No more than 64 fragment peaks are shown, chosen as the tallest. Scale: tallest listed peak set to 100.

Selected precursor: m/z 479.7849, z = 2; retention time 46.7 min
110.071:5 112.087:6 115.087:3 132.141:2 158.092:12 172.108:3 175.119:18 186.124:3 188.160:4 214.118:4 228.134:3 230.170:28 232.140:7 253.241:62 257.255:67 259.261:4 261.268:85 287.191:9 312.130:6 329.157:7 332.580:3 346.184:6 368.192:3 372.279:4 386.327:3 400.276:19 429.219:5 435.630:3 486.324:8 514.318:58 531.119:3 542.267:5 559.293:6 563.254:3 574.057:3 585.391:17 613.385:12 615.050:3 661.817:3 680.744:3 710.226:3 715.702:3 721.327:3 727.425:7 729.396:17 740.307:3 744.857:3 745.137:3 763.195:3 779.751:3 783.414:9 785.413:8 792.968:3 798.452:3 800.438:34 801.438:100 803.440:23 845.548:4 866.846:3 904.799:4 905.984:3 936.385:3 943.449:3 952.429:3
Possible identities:
  (tmt)-GINVNGR (prob. 0.98)
Modified residues: a TMT 6/10/11-plex tag on the N-terminus | Precursor error: -0.6 ppm | Intensity explained: 31% | Bonds covered: 6 of 6 | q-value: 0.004 | Order not shown by the fragments: none
Peak assignments: 514.318 b3, 230.170 whole tag, 400.276 b2, 175.119 y1, 585.391 a4, 158.092 y1-NH3, 613.385 b4, 287.191 b1, 486.324 a3, 232.140 y2, 329.157 y3-NH3, 727.425 b5, 112.087 R-NH3 immonium, 559.293 y5, 346.184 y3, 542.267 y5-NH3, 372.279 a2

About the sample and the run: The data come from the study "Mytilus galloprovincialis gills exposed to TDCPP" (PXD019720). Source organism: Mytilus galloprovincialis. Sample conditions: run type: fraction series; material: gills; mixed conditions: control, solvent control (acetone) and TDCPP 10 µg/L at 7 and 28 days; extract: high pH reversed-phase peptide fraction; fraction: fraction 5. Proteins were subjected to digestion with trypsin. The peptides were measured on LTQ Orbitrap Elite.